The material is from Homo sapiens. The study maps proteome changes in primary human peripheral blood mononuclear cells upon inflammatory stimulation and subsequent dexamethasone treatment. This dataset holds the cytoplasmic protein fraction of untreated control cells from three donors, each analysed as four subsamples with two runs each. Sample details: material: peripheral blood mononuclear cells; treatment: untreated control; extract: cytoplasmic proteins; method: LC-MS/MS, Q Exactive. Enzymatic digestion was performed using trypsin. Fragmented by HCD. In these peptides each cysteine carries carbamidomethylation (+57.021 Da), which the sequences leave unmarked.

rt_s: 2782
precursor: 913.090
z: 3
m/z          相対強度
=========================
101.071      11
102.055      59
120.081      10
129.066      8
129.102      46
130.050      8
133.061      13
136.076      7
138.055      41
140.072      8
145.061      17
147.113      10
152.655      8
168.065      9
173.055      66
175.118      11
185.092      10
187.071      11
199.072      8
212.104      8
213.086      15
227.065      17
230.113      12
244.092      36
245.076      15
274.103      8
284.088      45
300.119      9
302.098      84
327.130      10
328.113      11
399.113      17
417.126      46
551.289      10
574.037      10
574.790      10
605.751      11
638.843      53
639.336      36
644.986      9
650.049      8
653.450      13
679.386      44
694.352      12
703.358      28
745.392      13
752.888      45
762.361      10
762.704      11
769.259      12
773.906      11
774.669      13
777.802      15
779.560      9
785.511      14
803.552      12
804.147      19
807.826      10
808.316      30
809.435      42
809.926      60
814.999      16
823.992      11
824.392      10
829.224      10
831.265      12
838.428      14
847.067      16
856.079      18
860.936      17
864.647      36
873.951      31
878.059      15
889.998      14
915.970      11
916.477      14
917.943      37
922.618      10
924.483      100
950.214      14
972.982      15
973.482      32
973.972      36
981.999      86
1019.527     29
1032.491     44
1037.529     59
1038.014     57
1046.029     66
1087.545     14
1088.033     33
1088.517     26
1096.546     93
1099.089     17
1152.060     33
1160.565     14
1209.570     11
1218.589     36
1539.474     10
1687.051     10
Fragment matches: y1 +K (147.113), y5 (679.386), y9 (1019.527), y11++ +TR (638.843), y12++ +E (703.358), y13++ +V (752.888), y14++ +L (809.435), y15++ +E (873.951), y16++ +T (924.483), y17++ +D (981.999), y18++ +Q (1046.029), y19++ +T (1096.546), y21++ +DQ[Deamidated] (1218.589), b2 +DG (173.055), b3 +E (302.098), b4 +D (417.126), y1-H2O (129.102), y12-H2O++ (694.352), y16-NH3++ (915.970), y17-H2O++ (972.982), y17-NH3++ (973.482), y18-NH3++ (1037.529), y19-H2O++ (1087.545), y19-NH3++ (1088.033), y20-H2O++ (1152.060), y21-H2O++ (1209.570), b3-H2O (284.088), b4-H2O (399.113), a2 (145.061), a3 (274.103), internal AG (129.066), internal GE (187.071), internal TQ-H2O (212.104), internal ED-H2O (227.065), internal TQ (230.113), internal QD (244.092), internal ED (245.076), imm Q (101.071), imm E (102.055), imm F (120.081), y16-NH3++ 13C (916.477)
Call: DGEDQ[Deamidated]TQDTELVETRPAGDRTFQK (fairly confident, 90%); or DGEDQTQDTELVETRPAGDRTFQK as its M+1 isotope (doubtful, 10%)
The extra dalton could be deamidation or an isotope peak.
Elemental formula: C112H177N33O47; Calculated monoisotopic mass: 2736.2475 Da; Backbone bonds with an ion: 15 of 23; Protein: HLA class I histocompatibility antigen, B alpha chain (HLA-B, P01889); Position in protein: 244-267; Order not fixed by the main ion series: D1-G2, T14-R15, P16-D19, R20-Q23